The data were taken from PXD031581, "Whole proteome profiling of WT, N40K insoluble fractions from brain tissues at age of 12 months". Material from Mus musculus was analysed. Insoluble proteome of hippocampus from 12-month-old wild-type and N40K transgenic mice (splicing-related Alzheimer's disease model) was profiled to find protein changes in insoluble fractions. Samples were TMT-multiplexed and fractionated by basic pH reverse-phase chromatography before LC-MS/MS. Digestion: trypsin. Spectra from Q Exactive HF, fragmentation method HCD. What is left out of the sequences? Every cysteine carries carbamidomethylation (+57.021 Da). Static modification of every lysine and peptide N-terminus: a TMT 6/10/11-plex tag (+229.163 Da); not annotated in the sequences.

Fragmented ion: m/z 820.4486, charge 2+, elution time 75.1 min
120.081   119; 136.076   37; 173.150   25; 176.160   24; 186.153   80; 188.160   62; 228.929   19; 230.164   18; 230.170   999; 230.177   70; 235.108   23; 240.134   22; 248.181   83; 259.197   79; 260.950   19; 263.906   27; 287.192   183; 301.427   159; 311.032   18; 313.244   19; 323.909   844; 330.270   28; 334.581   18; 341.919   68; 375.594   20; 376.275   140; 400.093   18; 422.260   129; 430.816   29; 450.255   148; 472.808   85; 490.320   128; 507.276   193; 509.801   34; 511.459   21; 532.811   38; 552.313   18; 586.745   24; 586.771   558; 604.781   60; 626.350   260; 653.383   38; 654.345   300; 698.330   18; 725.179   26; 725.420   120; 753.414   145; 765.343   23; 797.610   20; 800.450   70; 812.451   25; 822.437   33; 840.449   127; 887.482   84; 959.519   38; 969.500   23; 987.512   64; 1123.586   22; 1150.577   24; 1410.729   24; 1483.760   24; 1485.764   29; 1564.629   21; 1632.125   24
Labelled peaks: 376.275 [y1 +K], 490.320 [y2 +N], 653.383 [y3 +Y], 800.450 [y4 +F], 887.482 [y5 +S], 287.192 [b1 +G], 450.255 [b2 +Y], 507.276 [b3 +G], 654.345 [b4 +F], 753.414 [b5 +V], 840.449 [b6 +S], 987.512 [b7 +F], 1150.577 [b8 +Y], 822.437 [b6-H2O], 969.500 [b7-H2O], 259.197 [a1], 422.260 [a2], 626.350 [a4], 725.420 [a5], 812.451 [a6], 959.519 [a7], 120.081 [imm. F], 136.076 [imm. Y], 230.170 [intact tag]
Possible sequences:
  GYGFVSFYNK (0.99)
Error: +0.9 ppm | Bonds covered: 9 of 9 | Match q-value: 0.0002 | Source protein: Nucleolysin TIAR (Tial1, P70318) | Stretches of unproven order: none